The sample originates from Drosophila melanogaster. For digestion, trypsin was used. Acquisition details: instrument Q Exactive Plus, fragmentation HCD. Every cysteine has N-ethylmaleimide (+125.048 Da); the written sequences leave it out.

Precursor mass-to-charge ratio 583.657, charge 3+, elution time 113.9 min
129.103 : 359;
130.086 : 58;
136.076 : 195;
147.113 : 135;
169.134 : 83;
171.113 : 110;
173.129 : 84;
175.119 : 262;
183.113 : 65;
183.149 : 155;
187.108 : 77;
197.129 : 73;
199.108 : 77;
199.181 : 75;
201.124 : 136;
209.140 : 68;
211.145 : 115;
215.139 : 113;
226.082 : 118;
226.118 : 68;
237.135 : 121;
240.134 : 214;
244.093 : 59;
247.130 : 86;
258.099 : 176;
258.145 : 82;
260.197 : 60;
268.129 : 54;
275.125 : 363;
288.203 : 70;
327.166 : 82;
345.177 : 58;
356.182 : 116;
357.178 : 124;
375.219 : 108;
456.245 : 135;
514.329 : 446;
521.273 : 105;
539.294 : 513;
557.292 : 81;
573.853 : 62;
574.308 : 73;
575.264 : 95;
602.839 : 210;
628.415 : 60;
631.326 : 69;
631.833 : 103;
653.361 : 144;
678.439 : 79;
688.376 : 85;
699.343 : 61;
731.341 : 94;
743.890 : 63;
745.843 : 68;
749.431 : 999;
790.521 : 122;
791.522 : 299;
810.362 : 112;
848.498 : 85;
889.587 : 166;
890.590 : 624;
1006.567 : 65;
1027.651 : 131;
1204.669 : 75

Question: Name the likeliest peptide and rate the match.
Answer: GSLSVTPTSAVPLPAHSK, probability 0.99

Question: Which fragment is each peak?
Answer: 749.43: y7; 539.29: y5; 129.10: y1-H2O; 240.13: b3-H2O; 602.84: y12^2; 653.36: y13^2; 147.11: y1; 456.25: int. PTSAV; 357.18: int. PTSA; 375.22: y7^2; 848.50: y8; 258.15: b3; 327.17: b4-H2O; 1204.67: y12; 1006.57: y10; 345.18: b4; 130.09: y1-NH3

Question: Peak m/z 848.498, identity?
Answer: At m/z 848.498: y8, corresponding to the last 8 residues (VPLPAHSK), charge 1+.

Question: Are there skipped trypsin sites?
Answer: It has none.

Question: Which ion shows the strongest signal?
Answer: m/z 749.431 corresponds to y7, i.e. the last 7 residues (PLPAHSK), charge 1+.

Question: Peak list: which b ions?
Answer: b3 and b4.